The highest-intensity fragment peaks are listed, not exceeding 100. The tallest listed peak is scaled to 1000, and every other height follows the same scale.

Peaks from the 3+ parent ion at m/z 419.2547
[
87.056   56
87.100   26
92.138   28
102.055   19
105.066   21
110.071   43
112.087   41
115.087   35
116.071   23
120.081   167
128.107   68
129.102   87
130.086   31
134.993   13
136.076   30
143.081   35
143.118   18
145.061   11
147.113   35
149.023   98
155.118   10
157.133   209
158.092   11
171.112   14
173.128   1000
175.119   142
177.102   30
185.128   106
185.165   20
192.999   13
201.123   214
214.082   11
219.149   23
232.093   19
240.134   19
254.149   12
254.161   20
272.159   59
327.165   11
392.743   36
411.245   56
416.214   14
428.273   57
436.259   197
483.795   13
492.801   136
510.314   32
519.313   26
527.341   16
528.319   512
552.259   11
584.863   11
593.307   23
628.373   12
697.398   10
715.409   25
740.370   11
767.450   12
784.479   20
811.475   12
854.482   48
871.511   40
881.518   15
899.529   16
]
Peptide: SIALSGSLVPRR (confident, 99%)
Mods: none
Explained intensity: 73%
Species: Roseburia intestinalis
Neutral mass: 1254.742 Da
Fragment ions: 112.087 = immonium R-NH3 | 145.061 = internal-SG | 157.133 = internal-IA-CO | 158.092 = y1-NH3 | 173.128 = a2 | 175.119 = y1 | 185.128 = internal-IA | 201.123 = b2 | 214.082 = internal-SGS-H2O | 232.093 = internal-SGS | 254.149 = b3-H2O | 254.161 = internal-PR | 272.159 = b3 | 392.743 = y7²⁺ | 411.245 = y3-NH3 | 428.273 = y3 | 436.259 = y8²⁺ | 483.795 = y9-H2O²⁺ | 492.801 = y9²⁺ | 510.314 = y4-NH3 | 519.313 = y10-H2O²⁺ | 527.341 = y4 | 528.319 = y10²⁺ | 584.863 = y11²⁺ | 628.373 = prec²⁺ | 767.450 = y7-NH3 | 784.479 = y7 | 854.482 = y8-NH3 | 871.511 = y8

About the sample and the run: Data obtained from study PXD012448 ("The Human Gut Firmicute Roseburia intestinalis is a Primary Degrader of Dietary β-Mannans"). Sample species: Roseburia intestinalis L1-82. Sample conditions: strain: L1-82; genome: PRJNA30005; medium: YCFA with 0.5% glucose; time: mid-exponential phase. The digesting enzyme was trypsin. Data were collected with HCD fragmentation on Q Exactive.